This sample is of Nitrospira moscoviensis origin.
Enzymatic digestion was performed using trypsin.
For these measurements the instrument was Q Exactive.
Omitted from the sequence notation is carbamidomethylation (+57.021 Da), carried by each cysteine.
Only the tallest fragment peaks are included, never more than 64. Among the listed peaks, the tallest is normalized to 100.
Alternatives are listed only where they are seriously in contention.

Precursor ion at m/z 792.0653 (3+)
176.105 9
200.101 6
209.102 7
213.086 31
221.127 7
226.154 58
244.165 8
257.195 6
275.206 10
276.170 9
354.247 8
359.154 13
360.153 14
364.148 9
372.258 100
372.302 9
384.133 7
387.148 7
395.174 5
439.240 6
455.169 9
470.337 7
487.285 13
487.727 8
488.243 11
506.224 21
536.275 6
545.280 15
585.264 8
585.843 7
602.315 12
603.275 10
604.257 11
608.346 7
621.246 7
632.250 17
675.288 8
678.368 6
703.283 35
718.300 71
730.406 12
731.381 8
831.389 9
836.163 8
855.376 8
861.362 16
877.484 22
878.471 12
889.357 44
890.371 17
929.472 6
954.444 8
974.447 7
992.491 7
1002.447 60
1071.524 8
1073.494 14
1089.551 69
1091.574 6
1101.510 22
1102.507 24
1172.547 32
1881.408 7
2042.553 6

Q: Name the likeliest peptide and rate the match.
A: FTDMHAWIVALPDFKDDPKK
Estimated confidence: very strong, 99%

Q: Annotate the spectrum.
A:
* 275.21 = y2
* 372.26 = y3
* 487.29 = y4
* 602.32 = y5
* 730.41 = y6
* 439.24 = y7 2+
* 992.49 = y8
* 1089.55 = y9
* 545.28 = y9 2+
* 364.15 = b3
* 632.25 = b5
* 703.28 = b6
* 889.36 = b7
* 1002.45 = b8
* 1101.51 = b9
* 1172.55 = b10
* 257.20 = y2-H2O
* 354.25 = y3-H2O
* 488.24 = y8-NH3 2+
* 536.28 = y9-H2O 2+
* 678.37 = y12-NH3 2+
* 221.13 = a2
* 675.29 = a6
* 861.36 = a7
* 974.45 = a8
* 209.10 = int(HA)
* 213.09 = int(PD)
* 226.15 = int(PK)
* 276.17 = int(FK)
* 359.15 = int(KDD)
* 360.15 = int(PDF)
* 384.13 = int(DMH)
* 455.17 = int(DMHA)
* 506.22 = int(DFKD)
* 603.28 = int(PDFKD)
* 718.30 = int(PDFKDD)
* 1102.51 = b9 13C

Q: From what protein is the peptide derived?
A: Iron-sulfur cluster assembly protein IscX (iscX, A0A0K2GIC7), residues 29 to 48.

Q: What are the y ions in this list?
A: y2, y3, y4, y5, y6, y7, y8 and y9.

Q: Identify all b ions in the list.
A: b3, b5, b6, b7, b8, b9 and b10.

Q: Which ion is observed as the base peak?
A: The signal at m/z 372.258 is annotated y3: the last 3 residues (PKK), charge 1+.